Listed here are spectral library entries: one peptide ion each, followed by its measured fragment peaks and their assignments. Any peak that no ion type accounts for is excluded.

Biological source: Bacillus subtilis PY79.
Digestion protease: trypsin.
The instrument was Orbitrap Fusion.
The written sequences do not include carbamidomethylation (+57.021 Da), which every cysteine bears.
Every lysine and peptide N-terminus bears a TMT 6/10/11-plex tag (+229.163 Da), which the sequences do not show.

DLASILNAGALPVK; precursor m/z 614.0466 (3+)
ion at 169.134, 4 (internal PV-CO)
ion at 186.088, 6 (internal NA)
ion at 197.129, 2 (internal PV)
ion at 228.135, 7 (internal LN)
ion at 230.171, 18 (cleaved tag)
ion at 243.110, 3 (internal NAG)
ion at 345.199, 2 (b1)
ion at 376.277, 37 (y1)
ion at 430.288, 2 (a2)
ion at 458.283, 5 (b2)
ion at 475.346, 14 (y2)
ion at 501.323, 3 (a3)
ion at 529.320, 11 (b3)
ion at 572.399, 100 (y3)
ion at 588.357, 2 (a4)
ion at 598.342, 19 (b4-H2O)
ion at 616.353, 35 (b4)
ion at 685.483, 9 (y4)
ion at 701.442, 9 (a5)
ion at 711.427, 30 (b5-H2O)
ion at 729.437, 59 (b5)
ion at 756.520, 2 (y5)
ion at 813.542, 6 (y6)
ion at 842.520, 42 (b6)
ion at 956.563, 14 (b7)
ion at 1027.599, 24 (b8)
ion at 1067.594, 8 (b9-NH3)
ion at 1084.621, 11 (b9)
ion at 1127.667, 2 (a10)
ion at 1138.640, 2 (b10-NH3)
ion at 1155.659, 6 (b10)
Probability correct: 99%

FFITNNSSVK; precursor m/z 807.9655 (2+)
ion at 120.081, 6 (imm(F))
ion at 230.171, 100 (cleaved tag)
ion at 349.245, 22 (a1)
ion at 376.277, 36 (y1)
ion at 377.240, 40 (b1)
ion at 475.345, 11 (y2)
ion at 496.313, 16 (a2)
ion at 524.309, 47 (b2)
ion at 562.379, 7 (y3)
ion at 609.398, 4 (a3)
ion at 637.393, 25 (b3)
ion at 649.412, 8 (y4)
ion at 720.432, 6 (b4-H2O)
ion at 738.443, 7 (b4)
ion at 763.454, 9 (y5)
ion at 852.486, 6 (b5)
ion at 877.498, 9 (y6)
ion at 966.527, 8 (b6)
ion at 978.543, 21 (y7)
ion at 1053.568, 5 (b7)
ion at 1091.630, 7 (y8)
ion at 1140.592, 7 (b8)
ion at 1238.693, 6 (y9)
Probability correct: 99%